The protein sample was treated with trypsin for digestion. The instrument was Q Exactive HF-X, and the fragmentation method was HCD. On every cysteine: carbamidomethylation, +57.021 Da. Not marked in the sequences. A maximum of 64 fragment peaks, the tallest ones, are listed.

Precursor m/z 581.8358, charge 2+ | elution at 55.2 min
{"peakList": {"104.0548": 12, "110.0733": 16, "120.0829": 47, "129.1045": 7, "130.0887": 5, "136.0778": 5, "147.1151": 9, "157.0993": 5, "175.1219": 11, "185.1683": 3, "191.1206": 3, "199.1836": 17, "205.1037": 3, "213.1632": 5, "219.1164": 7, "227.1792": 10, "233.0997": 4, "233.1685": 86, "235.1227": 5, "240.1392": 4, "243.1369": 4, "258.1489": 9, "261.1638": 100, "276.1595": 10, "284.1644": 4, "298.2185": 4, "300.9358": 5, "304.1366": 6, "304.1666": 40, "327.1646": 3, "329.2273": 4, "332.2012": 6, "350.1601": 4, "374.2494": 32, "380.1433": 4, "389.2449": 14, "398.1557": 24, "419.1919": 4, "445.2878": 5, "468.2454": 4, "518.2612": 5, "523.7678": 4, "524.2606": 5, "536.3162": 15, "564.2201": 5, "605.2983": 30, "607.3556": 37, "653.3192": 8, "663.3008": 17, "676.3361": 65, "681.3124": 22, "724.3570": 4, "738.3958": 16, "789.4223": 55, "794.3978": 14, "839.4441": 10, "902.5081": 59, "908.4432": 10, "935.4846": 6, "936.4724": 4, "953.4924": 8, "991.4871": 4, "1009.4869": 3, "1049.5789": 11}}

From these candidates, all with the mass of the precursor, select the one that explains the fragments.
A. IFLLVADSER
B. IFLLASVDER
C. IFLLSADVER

Pick B, IFLLASVDER.

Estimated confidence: near certain
Fragment matches: {"261.16": "b2", "233.17": "a2", "676.34": "y6", "902.51": "y8", "789.42": "y7", "120.08": "Imm-F", "304.17": "y2", "374.25": "b3", "605.30": "y5", "199.18": "int(LL-CO)", "175.12": "y1", "1049.58": "y9", "227.18": "int(LL)", "258.15": "int(ASV)", "518.26": "y4", "445.29": "int(FLLA)", "419.19": "y3", "298.22": "int(LLA)", "240.14": "int(ASV-H2O)"}